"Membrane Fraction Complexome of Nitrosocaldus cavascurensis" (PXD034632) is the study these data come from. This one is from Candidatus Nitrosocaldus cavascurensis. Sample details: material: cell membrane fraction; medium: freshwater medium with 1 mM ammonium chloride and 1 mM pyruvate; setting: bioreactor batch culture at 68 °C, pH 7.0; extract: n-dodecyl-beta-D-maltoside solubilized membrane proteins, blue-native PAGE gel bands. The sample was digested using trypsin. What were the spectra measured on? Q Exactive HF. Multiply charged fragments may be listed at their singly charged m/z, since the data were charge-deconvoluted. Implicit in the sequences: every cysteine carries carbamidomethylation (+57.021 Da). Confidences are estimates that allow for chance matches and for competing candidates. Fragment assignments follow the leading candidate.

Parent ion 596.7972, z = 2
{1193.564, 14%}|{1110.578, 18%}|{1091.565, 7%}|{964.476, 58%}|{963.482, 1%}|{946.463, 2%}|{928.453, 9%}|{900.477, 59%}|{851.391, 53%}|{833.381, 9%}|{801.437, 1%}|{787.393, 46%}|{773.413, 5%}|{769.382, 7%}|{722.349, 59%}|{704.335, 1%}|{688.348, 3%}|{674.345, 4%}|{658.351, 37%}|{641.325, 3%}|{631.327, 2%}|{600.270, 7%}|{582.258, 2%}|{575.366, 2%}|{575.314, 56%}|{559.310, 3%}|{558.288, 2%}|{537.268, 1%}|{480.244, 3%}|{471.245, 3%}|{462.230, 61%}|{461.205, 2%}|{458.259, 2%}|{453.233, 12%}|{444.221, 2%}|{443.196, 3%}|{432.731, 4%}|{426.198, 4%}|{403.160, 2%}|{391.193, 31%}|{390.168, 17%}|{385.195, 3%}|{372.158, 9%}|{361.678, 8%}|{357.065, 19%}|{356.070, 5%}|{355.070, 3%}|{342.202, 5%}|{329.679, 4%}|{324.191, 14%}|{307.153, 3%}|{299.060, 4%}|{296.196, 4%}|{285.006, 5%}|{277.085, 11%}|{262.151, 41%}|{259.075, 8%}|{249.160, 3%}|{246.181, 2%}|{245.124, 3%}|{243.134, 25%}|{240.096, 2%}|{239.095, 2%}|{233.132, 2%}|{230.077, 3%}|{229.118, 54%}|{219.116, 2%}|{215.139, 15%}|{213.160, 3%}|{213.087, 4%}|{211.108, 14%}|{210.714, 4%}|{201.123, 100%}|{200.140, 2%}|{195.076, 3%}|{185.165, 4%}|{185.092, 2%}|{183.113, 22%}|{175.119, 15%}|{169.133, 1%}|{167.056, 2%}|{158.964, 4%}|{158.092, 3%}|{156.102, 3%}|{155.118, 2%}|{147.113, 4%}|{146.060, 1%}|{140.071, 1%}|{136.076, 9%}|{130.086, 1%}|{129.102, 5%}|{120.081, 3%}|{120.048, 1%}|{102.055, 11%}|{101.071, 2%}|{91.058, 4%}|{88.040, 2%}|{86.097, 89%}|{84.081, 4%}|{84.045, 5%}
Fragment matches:
mz,ion
175.119,y1 +R
262.151,y2 +S
391.193,y3 +E
462.230,y4 +A
575.314,y5 +L
722.349,y6 +M(+15.99)
361.678,y6(2+)
851.391,y7 +E
426.198,y7(2+)
964.476,y8 +L
229.118,b2 +EV
342.202,b3 +L
471.245,b4 +E
158.092,y1-17
245.124,y2-17
444.221,y4-18
558.288,y5-17
658.351,y6-64
704.335,y6-18
329.679,y6-64(2+)
787.393,y7-64
833.381,y7-18
900.477,y8-64
946.463,y8-18
211.108,b2-18
324.191,b3-18
453.233,b4-18
600.270,b5-18
102.055,a1
201.123,a2
185.165,internal VL-28
213.160,internal VL
215.139,internal LE-28
243.134,internal LE
259.075,internal EM(+15.99)-18
277.085,internal EM(+15.99)
372.158,internal LEM(+15.99)-18
390.168,internal LEM(+15.99)
461.205,internal EM(+15.99)LA
84.045,imm(E-18)
86.097,imm(L/I)
Proposed peptide: EVLEM(+15.99)LAESR (almost certain)
PTMs: oxidation on M5
Elemental formula: C49H85N13O19S
Calculated monoisotopic mass: 1191.5805 Da
Precursor error: -0.6 ppm
Share of listed intensity explained: 80%
Protein match: Archaeal/vacuolar-type H+-ATPase subunit C (NCAV_0071, A0A2K5ANQ3)
Protein positions: 27-36
Species: Candidatus Nitrosocaldus
Precursor neutral mass: 1191.580 Da